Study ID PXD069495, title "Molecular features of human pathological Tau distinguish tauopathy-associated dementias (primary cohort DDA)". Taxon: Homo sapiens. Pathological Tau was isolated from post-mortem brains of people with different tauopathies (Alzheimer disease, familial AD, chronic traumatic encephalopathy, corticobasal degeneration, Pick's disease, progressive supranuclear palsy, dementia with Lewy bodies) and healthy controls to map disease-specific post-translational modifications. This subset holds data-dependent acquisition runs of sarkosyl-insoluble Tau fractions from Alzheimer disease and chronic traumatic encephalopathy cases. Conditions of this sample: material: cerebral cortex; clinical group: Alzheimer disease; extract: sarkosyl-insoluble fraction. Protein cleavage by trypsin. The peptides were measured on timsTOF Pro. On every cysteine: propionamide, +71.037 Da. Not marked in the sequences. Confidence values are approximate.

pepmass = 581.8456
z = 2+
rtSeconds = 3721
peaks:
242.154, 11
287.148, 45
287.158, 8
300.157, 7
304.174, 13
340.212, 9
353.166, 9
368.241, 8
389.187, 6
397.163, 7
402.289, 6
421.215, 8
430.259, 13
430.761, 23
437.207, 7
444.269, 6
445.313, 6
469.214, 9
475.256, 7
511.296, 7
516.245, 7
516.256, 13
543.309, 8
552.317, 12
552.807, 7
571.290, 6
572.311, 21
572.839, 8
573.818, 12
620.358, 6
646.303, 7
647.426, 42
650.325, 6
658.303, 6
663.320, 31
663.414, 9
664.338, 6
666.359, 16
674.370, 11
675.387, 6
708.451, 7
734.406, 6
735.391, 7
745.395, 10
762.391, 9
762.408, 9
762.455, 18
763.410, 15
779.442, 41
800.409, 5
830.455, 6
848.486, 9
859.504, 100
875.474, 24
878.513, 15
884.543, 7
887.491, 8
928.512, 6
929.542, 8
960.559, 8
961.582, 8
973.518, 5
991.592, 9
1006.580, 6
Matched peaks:
y5+	647.426
y6+	762.455
y7+	859.504
y7++	430.259
b2+	304.174
b4+	516.256
b5+	663.320
b6+	762.391
b7+	875.474
b2-NH3+	287.148
b5-NH3+	646.303
prec-H2O++	572.839
int. DFVL	475.256
int. PDFVL	572.311
Top hit: FRPDFVLIR
Probability: 99%
PTMs: none | Elemental formula: C56H87N15O12 | Mass error: +9.3 ppm | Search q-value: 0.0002 | Organism: Homo sapiens | Cleavage: one end was not made by the enzyme